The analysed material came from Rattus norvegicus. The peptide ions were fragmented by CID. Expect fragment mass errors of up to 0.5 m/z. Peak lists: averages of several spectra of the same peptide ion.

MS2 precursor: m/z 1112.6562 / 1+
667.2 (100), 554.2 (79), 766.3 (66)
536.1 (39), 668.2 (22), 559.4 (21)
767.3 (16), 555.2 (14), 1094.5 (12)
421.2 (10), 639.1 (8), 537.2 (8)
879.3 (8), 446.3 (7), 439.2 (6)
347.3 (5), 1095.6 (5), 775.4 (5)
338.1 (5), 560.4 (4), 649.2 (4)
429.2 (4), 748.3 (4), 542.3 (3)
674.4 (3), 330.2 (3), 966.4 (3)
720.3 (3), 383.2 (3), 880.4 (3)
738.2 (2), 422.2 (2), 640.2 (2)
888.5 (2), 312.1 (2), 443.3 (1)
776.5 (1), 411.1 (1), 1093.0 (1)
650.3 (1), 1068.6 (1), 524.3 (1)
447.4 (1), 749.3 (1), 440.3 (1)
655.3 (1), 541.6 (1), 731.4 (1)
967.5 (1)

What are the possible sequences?
Q[Gln->pyro-Glu]LITDLVISK
Confidence: 99%
Alternative assignments: none

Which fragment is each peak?
b4-H2O at 421.2, b5-H2O at 536.1, b5-H2O+i at 537.2, b5 at 554.2, b5+i at 555.2, y5 at 559.4, y5+i at 560.4, b6 at 667.2, b6+i at 668.2, y6 at 674.4, b7 at 766.3, b7+i at 767.3, y7 at 775.4, y7+i at 776.5, parent-H2O at 1094.5

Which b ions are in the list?
b5, b6 and b7.

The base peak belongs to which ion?
You are looking at b6 at m/z 667.2, which corresponds to the first 6 residues (QLITDL), charge 1+.

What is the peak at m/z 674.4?
You are looking at y6 at m/z 674.4, which corresponds to the last 6 residues (DLVISK), charge 1+.